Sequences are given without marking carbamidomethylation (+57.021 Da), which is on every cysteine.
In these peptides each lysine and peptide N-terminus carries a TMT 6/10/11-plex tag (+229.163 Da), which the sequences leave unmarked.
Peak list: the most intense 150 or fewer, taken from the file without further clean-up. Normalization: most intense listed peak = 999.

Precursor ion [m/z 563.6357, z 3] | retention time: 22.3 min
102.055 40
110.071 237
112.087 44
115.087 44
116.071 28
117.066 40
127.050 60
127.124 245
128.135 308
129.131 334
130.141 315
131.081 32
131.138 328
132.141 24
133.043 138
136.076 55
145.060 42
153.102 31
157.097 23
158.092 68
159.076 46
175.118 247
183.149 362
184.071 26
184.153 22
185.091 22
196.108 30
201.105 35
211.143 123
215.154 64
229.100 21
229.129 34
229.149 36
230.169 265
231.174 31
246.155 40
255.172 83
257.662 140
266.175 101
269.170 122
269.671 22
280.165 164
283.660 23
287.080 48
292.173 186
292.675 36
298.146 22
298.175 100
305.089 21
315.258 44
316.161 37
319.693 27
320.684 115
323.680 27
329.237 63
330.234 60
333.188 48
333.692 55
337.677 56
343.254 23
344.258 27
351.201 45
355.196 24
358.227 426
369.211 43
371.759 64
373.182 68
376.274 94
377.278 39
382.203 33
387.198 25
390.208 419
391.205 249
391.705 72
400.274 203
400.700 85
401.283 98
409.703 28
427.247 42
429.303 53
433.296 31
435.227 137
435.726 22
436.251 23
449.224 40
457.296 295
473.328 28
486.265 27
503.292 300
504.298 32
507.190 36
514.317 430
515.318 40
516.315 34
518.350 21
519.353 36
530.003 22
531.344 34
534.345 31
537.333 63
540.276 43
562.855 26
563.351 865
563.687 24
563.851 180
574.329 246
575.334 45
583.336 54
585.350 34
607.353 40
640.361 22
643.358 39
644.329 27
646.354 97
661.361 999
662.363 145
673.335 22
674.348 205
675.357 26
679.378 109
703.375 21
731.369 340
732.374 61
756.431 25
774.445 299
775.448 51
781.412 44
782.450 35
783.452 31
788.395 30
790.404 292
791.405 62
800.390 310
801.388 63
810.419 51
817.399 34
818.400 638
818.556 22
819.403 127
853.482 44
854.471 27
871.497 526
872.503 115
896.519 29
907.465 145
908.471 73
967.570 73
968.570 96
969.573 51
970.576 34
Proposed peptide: QVGCGSPLSALGSAR
ID confidence: 0.99
Competing matches: none close
Modifications: only the fixed ones
Chemical formula: C67[13C]4H122N21[15N]O23S
Error: -1.5 ppm
Explained intensity: 66%
Bond coverage: 14 of 14
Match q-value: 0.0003
Peak labels: immonium R-NH3 112.087 | int(GS-CO) 117.066 | int(GS-H2O) 127.050 | reporter ion 127.124 | reporter ion 128.135 | reporter ion 129.131 | reporter ion 130.141 | int(SA-CO) 131.081 | reporter ion 131.138 | reporter ion iso1 132.141 | immonium C(cam) 133.043 | int(GS) 145.060 | int(VG) 157.097 | y1-NH3 158.092 | int(SA) 159.076 | y1 175.118 | int(PL-CO) 183.149 | int(PL-CO) iso1 184.153 | int(SP) 185.091 | int(PL) 211.143 | y2-NH3 229.129 | intact tag 230.169 | intact tag iso1 231.174 | y2 246.155 | int(SPL-H2O) 280.165 | int(CGS-H2O) 287.080 | int(SPL) 298.175 | int(CGS) 305.089 | y3-NH3 316.161 | a1 330.234 | y3 333.188 | int(GSPL) 355.196 | b1 358.227 | int(PLSA) 369.211 | y4-NH3 373.182 | y4 390.208 | y9-H2O++ 427.247 | a2 429.303 | y9++ 436.251 | b2 457.296 | y5-NH3 486.265 | y5 503.292 | y5 iso1 504.298 | b3 514.317 | b3 iso1 515.318 | y6 574.329 | y6 iso1 575.334 | y7-NH3 644.329 | a4 646.354 | y7 661.361 | y7 iso1 662.363 | b4 674.348 | b4 iso1 675.357 | a5 703.375 | b5 731.369 | b5 iso1 732.374 | y8-H2O 756.431 | y8 774.445 | y8 iso1 775.448 | a6 790.404 | a6 iso1 791.405 | b6-H2O 800.390 | b6-H2O iso1 801.388 | b6 818.400 | b6 iso1 819.403 | y9-H2O 853.482 | y9-NH3 854.471 | y9 871.497 | y9 iso1 872.503

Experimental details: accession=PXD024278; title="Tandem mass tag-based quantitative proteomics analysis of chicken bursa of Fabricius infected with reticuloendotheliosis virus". Material from Gallus gallus was analysed. Recorded for this sample: strain: specific-pathogen-free chicken; material: bursa of Fabricius; fraction: 5. The proteins had been digested by trypsin. The instrument in this experiment was Q Exactive Plus; ions were fragmented by HCD.